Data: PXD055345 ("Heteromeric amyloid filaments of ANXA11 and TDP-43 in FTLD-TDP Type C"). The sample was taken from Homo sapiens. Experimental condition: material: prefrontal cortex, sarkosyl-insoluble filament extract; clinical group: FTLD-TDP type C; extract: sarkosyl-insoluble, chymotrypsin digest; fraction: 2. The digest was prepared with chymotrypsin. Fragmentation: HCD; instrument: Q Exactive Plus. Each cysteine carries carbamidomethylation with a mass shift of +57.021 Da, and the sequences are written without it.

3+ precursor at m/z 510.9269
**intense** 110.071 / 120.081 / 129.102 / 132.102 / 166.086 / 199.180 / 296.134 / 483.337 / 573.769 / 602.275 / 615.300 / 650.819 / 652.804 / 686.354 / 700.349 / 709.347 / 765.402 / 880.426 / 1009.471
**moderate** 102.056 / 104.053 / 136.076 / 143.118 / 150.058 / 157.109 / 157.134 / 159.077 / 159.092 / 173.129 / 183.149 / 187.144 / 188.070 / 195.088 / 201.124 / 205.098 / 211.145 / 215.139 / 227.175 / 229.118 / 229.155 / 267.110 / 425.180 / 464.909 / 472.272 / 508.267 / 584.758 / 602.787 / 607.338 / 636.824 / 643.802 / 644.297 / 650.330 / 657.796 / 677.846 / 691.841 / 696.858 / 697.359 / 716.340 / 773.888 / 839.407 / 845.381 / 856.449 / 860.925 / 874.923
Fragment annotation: imm(E) at 102.06 | imm(H) at 110.07 | imm(F) at 120.08 | int(TG) at 159.08 | imm(W) at 159.09 | int(TV-CO) at 173.13 | int(LT-CO) at 187.14 | int(GH) at 195.09 | a2 at 199.18 | int(TV) at 201.12 | y1 at 205.10 | int(LT) at 215.14 | b2 at 227.18 | int(HE) at 267.11 | int(TGH) at 296.13 | int(TGHE) at 425.18 | y3 at 508.27 | y9^2 at 573.77 | y10^2 at 602.28 | y4 at 607.34 | y11-H2O^2 at 643.80 | y11-H2O^2 iso1 at 644.30 | y11^2 at 652.80 | y12^2 at 709.35 | y6 at 765.40 | y7 at 880.43 | y8 at 1009.47
Matches:
1. LLTGHEDGTVRFW, firm
Mods: none; Elemental formula: C70H103N19O20; Calculated monoisotopic mass: 1529.7627 Da; Intensity explained: 46%; Cleavages seen: 10 of 12; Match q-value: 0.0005; Observed mass: 1529.759 Da